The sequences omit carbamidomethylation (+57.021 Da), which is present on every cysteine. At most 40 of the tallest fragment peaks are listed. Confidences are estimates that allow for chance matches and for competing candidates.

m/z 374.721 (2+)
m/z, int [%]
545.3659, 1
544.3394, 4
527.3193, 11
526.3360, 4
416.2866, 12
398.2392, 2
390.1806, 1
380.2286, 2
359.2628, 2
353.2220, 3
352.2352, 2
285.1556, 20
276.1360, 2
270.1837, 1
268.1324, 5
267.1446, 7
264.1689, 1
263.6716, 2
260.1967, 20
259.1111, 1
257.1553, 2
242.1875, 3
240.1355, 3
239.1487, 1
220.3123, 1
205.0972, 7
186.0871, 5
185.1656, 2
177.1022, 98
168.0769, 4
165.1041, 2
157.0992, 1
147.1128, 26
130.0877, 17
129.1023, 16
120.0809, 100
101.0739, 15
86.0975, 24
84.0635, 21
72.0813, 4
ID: GFQGVIK
Confidence: 99%
Modified residues: none; Molecular formula: C35H57N9O9; Explained intensity: 82%; Cleavages seen: 5 of 6; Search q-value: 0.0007; Protein match: Large ribosomal subunit protein uL3 (rplC, Q97SV5); Species: Streptococcus pneumoniae
Assignments: 72.0813 imm(V), 86.0975 imm(L/I), 120.0809 imm(F), 129.1023 y1-H2O, 130.0877 y1-NH3, 147.1128 y1, 177.1022 a2, 186.0871 internal-QG, 205.0972 b2, 242.1875 y2-H2O, 260.1967 y2, 270.1837 internal-GVI, 276.1360 internal-FQ, 285.1556 internal-QGV, 359.2628 y3, 390.1806 b4, 398.2392 internal-QGVI, 416.2866 y4, 527.3193 y5-NH3, 544.3394 y5

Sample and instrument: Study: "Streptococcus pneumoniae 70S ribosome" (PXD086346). Biological source: Streptococcus pneumoniae TIGR4. Experimental condition: strain: TIGR4; material: purified 70S ribosome; genotype: wild type; extract: in-gel trypsin digest, three gel slices. The protein sample was treated with trypsin for digestion. Instrument: Q Exactive HF.